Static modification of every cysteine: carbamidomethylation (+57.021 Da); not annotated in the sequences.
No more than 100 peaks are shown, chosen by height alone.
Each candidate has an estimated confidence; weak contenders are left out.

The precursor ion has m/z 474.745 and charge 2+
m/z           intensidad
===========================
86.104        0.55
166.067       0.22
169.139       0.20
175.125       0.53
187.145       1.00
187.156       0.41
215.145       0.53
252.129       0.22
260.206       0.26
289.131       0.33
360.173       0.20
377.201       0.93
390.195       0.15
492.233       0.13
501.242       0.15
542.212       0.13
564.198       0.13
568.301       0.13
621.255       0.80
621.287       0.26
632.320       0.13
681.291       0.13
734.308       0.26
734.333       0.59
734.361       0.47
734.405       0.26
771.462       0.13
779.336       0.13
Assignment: TLLEDAMR (firm)
Modifications: none; Calculated mass: 947.4746 Da; Intensity explained: 52%; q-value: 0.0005; Taxon: Helicobacter pylori
Peak assignments: y1 175.13, a2 187.15, b2 215.15, y2-17 289.13, y3-17 360.17, y3 377.20, y4 492.23, y5 621.26, y6 734.36

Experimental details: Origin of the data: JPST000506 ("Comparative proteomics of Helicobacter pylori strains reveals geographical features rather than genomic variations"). Recorded for this sample: organism: Helicobacter pylori. Enzyme: trypsin.